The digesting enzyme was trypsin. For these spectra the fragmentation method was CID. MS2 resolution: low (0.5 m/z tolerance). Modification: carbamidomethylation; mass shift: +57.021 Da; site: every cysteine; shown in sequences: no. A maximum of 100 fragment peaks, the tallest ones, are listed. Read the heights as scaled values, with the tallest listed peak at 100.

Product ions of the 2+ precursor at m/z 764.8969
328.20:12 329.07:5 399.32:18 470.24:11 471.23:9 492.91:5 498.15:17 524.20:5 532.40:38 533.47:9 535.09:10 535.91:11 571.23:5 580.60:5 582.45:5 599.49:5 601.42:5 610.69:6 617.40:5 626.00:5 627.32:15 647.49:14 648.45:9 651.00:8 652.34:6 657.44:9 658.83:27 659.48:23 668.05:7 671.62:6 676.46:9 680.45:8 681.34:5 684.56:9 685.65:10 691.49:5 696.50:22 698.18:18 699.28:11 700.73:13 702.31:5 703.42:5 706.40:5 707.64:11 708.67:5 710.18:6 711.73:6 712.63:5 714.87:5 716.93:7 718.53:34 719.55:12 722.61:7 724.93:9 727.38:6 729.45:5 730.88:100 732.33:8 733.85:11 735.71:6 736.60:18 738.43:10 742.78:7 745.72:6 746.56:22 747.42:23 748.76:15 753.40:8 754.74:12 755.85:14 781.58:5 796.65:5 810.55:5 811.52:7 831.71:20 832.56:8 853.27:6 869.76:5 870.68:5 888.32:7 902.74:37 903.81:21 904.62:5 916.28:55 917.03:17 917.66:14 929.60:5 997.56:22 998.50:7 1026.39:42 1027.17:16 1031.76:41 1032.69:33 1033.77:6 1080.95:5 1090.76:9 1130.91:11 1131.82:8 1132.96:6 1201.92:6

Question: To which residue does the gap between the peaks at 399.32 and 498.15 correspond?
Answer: That is a gap of 98.83, so it matches valine (V) (residue mass 99.07).

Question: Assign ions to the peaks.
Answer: 532.40 = y5; 647.49 = y6 +D; 718.53 = y7 +A; 831.71 = y8 +L; 902.74 = y9 +A; 1031.76 = y10 +E; 1130.91 = y11 +V; 1201.92 = y12 +A; 328.20 = b3 +PDD; 399.32 = b4 +A; 498.15 = b5 +V; 627.32 = b6 +E; 811.52 = b8 +AL; 997.56 = b10 +AD; 680.45 = b7-H2O; 470.24 = a5; 755.85 = p-H2O^2; 533.47 = y5+i; 719.55 = y7+i; 832.56 = y8+i; 903.81 = y9+i; 998.50 = b10+i; 1032.69 = y10+i; 1131.82 = y11+i

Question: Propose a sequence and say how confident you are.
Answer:
1. PDDAVEALADSLGKK | near certain, 99%